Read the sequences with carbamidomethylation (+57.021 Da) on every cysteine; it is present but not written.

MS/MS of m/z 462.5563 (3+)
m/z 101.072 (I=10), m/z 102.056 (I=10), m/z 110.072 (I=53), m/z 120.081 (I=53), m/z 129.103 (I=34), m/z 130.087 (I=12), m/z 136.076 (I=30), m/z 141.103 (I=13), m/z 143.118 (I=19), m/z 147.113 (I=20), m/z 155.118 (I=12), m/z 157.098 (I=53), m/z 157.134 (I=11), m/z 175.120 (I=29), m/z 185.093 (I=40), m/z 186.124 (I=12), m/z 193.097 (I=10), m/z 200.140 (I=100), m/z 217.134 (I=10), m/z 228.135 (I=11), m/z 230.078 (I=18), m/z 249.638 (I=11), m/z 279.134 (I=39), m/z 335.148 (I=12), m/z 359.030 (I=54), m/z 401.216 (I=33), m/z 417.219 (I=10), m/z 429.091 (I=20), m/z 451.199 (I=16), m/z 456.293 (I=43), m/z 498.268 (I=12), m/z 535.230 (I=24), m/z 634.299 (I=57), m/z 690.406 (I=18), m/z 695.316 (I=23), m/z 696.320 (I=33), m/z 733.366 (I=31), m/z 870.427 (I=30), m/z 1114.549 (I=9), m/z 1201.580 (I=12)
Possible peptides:
1) SPSPFHVVAECR (confidence 90%)
Precursor error: -6.3 ppm | Intensity explained: 40% | Bonds covered: 8 of 11 | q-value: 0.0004 | Measured neutral mass: 1384.647 Da | Order not fixed by the main ion series: S1-P2, P4-F5, A9-E10
Fragment matches:
imm(E): 102.056
imm(H): 110.072
imm(F): 120.081
a2: 157.098
y1: 175.120
b2: 185.093
y2: 335.148
b8-H2O 2+: 417.219
y4: 535.230
y5: 634.299
y6: 733.366
y7: 870.427
y9: 1114.549
y10: 1201.580

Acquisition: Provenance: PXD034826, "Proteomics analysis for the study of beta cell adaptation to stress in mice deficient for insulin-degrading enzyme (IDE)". Organism of origin: Mus musculus. Recorded for this sample: strain: NOD; material: pancreatic islets. The proteins were cleaved with trypsin. Tandem mass spectra were obtained on timsTOF. Note that fragments of known charge are reported as if singly charged.